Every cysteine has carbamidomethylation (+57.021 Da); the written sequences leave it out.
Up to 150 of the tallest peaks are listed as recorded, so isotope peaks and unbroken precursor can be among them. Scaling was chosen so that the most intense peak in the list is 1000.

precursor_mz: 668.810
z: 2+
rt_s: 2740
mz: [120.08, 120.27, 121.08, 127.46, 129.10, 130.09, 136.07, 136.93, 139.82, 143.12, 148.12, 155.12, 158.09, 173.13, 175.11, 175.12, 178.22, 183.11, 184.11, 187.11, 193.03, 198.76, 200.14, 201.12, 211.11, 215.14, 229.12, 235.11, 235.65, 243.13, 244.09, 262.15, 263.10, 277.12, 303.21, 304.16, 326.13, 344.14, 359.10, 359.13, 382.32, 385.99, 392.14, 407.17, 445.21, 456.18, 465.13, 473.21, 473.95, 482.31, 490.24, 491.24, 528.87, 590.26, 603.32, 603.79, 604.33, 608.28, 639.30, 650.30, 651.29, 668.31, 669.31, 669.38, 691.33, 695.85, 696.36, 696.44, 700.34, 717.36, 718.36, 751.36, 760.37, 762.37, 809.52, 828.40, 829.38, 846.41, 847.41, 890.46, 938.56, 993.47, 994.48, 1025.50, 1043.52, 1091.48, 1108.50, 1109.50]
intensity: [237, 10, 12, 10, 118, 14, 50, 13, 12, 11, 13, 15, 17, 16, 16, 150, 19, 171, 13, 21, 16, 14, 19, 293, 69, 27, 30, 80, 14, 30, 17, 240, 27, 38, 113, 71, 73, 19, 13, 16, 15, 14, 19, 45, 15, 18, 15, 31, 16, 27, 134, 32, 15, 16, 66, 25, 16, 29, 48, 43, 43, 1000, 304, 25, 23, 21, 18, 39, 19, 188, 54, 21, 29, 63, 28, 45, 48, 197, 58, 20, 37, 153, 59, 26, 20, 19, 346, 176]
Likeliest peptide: EVDFENLWER
Probability: 99%
Monoisotopic mass: 1335.6095 Da; Backbone bonds with an ion: 8 of 9; Organism: Flavobacterium johnsoniae; Precursor neutral mass: 1335.605 Da; Residues whose order the peaks leave open: E1-V2
Fragment ions:
* 1108.50 = y8
* 201.12 = a2
* 120.08 = F immonium
* 846.41 = y6
* 717.36 = y5
* 1109.50 = y8 M+1
* 993.47 = y7
* 175.12 = y1
* 490.24 = y3
* 235.11 = int DF-CO
* 326.13 = b3-H2O
* 304.16 = y2
* 211.11 = b2-H2O
* 603.32 = y4
* 994.48 = y7 M+1
* 847.41 = y6 M+1
* 718.36 = y5 M+1
* 828.40 = y6-H2O
* 277.12 = int FE
* 491.24 = y3 M+1
* 229.12 = b2
* 263.10 = int DF
* 392.14 = int DFE
* 344.14 = b3
* 700.34 = y5-NH3
* 1091.48 = y8-NH3
* 158.09 = y1-NH3
* 244.09 = int EN
* 604.33 = y4 M+1
* 121.08 = F immonium M+1

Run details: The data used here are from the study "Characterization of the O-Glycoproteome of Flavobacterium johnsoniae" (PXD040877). Source species: Flavobacterium johnsoniae UW101. Experimental condition: strain: UW101; extract: SDS-PAGE gel bands, trypsin digest. Enzyme: trypsin. The experiment used Orbitrap Fusion Lumos as its mass spectrometer.